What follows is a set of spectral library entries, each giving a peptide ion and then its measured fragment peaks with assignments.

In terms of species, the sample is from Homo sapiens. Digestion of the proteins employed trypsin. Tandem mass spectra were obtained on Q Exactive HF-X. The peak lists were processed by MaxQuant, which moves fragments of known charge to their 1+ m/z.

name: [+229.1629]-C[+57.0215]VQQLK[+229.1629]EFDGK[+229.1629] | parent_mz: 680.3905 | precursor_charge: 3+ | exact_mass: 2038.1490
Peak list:
101.07	73 immonium Q;
102.06	88 immonium E;
110.07	88;
120.08	139 immonium F;
133.06	102;
136.08	52;
173.15	86;
175.12	239;
176.16	67;
185.06	85;
186.15	65;
188.16	69;
203.07	70;
215.14	51;
230.17	1000 cleaved tag;
231.06	195;
257.08	61;
288.08	110;
345.23	108;
362.21	96 a1;
376.28	125 y1;
390.20	228 b1;
433.30	482 y2;
440.14	50;
489.27	93 b2;
548.33	60 y3;
589.30	50;
617.33	105 b3;
623.34	59;
633.43	63;
695.40	91 y4;
738.37	108;
745.39	111 b4;
747.34	145;
790.56	268;
808.49	76;
824.44	91 y5;
849.45	52;
858.47	58 b5;
876.38	73;
941.03	54;
941.52	331;
943.02	130;
962.61	465;
1005.43	139;
1034.66	70;
1077.63	179;
1181.70	58 y6;
1190.72	200;
1215.73	78 b6;
1292.75	120;
1294.78	52 y7;
1295.68	56;
1301.75	73;
1319.76	190;
1344.78	80 b7;
1450.80	326;
1451.75	63;
1563.89	72;
1606.87	209 b9;
1724.92	83;
1810.01	61;
2039.16	804 parent;
2040.07	133
$$$$
Probability: 99%